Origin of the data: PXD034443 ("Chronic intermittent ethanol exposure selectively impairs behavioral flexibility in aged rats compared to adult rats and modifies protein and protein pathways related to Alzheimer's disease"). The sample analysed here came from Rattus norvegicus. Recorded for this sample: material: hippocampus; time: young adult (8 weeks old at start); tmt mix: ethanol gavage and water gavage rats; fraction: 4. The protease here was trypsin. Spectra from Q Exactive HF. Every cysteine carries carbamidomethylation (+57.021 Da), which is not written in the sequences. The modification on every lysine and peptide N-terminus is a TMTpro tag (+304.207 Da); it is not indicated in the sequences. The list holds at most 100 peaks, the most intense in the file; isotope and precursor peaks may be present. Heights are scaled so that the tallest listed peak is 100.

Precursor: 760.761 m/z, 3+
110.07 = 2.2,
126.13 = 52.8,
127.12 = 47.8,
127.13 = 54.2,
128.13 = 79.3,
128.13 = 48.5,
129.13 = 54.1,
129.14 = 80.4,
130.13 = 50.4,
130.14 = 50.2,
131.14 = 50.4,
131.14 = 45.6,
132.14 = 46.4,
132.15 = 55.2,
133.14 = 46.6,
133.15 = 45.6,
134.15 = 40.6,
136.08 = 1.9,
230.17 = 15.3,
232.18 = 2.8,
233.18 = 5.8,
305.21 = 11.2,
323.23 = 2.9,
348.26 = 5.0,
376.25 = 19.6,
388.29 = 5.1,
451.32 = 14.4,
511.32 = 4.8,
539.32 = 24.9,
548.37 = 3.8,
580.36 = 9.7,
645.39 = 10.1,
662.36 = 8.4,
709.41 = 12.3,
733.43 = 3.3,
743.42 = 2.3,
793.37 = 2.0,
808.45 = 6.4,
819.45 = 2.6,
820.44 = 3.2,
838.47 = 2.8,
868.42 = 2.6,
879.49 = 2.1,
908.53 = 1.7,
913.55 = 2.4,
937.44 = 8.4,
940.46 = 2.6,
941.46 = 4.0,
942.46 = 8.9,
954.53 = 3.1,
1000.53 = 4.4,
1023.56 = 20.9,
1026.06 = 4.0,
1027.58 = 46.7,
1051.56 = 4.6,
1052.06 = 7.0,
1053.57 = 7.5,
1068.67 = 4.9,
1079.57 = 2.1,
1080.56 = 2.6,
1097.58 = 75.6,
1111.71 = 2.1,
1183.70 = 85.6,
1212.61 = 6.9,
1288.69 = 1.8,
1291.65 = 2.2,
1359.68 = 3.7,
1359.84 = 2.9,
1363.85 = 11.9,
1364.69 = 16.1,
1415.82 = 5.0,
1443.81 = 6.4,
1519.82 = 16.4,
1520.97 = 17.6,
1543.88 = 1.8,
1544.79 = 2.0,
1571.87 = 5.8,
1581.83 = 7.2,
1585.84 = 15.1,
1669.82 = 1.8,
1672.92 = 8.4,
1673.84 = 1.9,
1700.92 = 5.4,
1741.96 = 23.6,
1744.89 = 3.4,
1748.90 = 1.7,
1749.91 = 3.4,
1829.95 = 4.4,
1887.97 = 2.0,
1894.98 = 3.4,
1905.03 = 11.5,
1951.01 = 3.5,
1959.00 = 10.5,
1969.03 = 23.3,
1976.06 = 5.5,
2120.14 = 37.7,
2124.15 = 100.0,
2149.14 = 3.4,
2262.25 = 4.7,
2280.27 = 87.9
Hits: {"AYPKDPYQEEK": "99%"}
Matched intensity: 73%
Bond coverage: 9 of 10
Measured neutral mass: 2279.261 Da
Residues the ladder does not order: P3-K4
Peak identities: {"126.13": "reporter ion", "127.12": "reporter ion", "127.13": "reporter ion", "128.13": "reporter ion", "128.13": "reporter ion", "129.13": "reporter ion", "129.14": "reporter ion", "130.13": "reporter ion", "130.14": "reporter ion", "131.14": "reporter ion", "131.14": "reporter ion", "132.14": "reporter ion", "132.15": "reporter ion", "133.14": "reporter ion", "133.15": "reporter ion", "134.15": "reporter ion", "136.08": "imm. Y", "305.21": "tag ion", "348.26": "a1", "376.25": "b1", "451.32": "y1", "511.32": "a2", "539.32": "b2", "580.36": "y2", "645.39": "internal PKD", "709.41": "y3", "808.45": "internal YPKD", "819.45": "y4-H2O", "820.44": "y4-NH3", "1000.53": "y5", "1068.67": "b4", "1079.57": "y6-H2O", "1080.56": "y6-NH3", "1097.58": "y6", "1183.70": "b5", "1212.61": "y7", "1415.82": "a7", "1443.81": "b7", "1543.88": "a8", "1571.87": "b8", "1672.92": "a9", "1700.92": "b9", "1741.96": "y9", "1829.95": "b10", "1905.03": "y10", "2280.27": "precursor"}